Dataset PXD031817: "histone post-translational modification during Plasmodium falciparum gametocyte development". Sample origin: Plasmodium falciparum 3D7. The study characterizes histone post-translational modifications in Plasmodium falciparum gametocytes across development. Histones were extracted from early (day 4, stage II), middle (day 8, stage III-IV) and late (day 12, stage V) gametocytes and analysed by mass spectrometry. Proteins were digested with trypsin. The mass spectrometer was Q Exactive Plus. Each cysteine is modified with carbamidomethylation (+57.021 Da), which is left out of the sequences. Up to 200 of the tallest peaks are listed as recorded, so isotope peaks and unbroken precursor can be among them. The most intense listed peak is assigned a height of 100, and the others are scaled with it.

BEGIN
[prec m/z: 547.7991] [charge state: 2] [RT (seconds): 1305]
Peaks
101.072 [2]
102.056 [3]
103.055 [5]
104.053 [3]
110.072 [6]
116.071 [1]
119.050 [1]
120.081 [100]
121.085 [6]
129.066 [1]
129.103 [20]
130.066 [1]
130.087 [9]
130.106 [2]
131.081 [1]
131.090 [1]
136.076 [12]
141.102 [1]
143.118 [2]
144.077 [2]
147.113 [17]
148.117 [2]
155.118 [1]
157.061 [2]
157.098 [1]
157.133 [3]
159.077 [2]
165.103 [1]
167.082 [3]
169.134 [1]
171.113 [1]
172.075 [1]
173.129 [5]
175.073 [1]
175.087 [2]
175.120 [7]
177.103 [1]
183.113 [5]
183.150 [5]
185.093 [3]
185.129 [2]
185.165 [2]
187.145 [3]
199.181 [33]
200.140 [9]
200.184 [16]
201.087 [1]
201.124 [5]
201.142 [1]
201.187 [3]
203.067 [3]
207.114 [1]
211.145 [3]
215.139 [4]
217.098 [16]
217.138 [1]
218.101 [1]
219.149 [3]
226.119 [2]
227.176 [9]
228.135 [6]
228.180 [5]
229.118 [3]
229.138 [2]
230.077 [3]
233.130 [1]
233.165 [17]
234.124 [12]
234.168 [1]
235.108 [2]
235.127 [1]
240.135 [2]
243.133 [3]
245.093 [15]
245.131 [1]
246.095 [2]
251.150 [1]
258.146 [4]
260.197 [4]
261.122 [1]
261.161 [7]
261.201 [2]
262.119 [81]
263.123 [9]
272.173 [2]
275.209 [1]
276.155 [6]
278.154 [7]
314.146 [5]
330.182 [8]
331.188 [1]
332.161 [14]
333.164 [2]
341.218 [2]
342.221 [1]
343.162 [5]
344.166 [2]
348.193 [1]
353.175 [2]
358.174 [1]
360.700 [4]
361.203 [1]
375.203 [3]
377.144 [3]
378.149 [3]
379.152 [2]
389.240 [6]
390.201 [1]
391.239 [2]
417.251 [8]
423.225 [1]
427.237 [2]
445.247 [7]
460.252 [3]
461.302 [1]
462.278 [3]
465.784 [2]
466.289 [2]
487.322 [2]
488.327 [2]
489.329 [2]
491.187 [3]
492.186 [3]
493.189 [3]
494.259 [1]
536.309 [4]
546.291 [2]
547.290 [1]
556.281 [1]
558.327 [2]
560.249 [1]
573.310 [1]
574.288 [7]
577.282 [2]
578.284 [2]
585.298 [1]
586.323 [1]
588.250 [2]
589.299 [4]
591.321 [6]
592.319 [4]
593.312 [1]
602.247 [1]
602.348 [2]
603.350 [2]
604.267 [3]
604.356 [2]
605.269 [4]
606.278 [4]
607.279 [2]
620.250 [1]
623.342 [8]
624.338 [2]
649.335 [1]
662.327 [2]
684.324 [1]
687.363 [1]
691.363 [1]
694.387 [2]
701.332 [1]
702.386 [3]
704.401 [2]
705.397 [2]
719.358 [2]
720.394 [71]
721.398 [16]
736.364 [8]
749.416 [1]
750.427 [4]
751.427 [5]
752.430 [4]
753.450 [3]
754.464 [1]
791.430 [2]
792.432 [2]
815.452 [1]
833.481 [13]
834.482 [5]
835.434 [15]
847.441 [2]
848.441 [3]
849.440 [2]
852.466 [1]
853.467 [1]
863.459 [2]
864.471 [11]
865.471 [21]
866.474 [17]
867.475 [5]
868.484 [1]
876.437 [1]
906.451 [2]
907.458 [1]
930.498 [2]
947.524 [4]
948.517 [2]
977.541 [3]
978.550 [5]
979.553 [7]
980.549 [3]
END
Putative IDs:
#1 FNIPSFIEK (confident)
Mods: none; Chemical formula: C53H79N11O14; Neutral mass: 1093.584 Da
Interpreted peaks:
102.06 → immonium E
120.08 → immonium F
121.09 → immonium F M+1
129.10 → y1-H2O
130.09 → y1-NH3
130.11 → y1-H2O M+1
131.09 → y1-NH3 M+1
147.11 → y1
148.12 → y1 M+1
157.10 → internal-PS-CO
167.08 → internal-PS-H2O
183.15 → internal-IP-CO
185.09 → internal-PS
200.14 → internal-NI-CO
207.11 → internal-SF-CO
211.15 → internal-IP
215.14 → internal-IE-CO
217.10 → internal-SF-H2O
218.10 → internal-SF-H2O M+1
228.14 → internal-NI
229.14 → internal-NI M+1
233.17 → internal-FI-CO
234.12 → a2
234.17 → internal-FI-CO M+1
235.11 → internal-SF
235.13 → a2 M+1
243.13 → internal-IE
245.09 → b2-NH3
246.10 → b2-NH3 M+1
258.15 → y2-H2O
261.16 → internal-FI
262.12 → b2
263.12 → b2 M+1
276.16 → y2
330.18 → internal-SFI-H2O
331.19 → internal-SFI-H2O M+1
332.16 → internal-PSF
333.16 → internal-PSF M+1
348.19 → internal-SFI
358.17 → b3-NH3
360.70 → y6++
361.20 → y6++ M+1
375.20 → b3
389.24 → y3
390.20 → internal-FIE
445.25 → internal-IPSF
536.31 → y4
574.29 → internal-PSFIE
623.34 → y5
702.39 → y6-H2O
720.39 → y6
721.40 → y6 M+1
833.48 → y7
834.48 → y7 M+1
930.50 → y8-NH3
947.52 → y8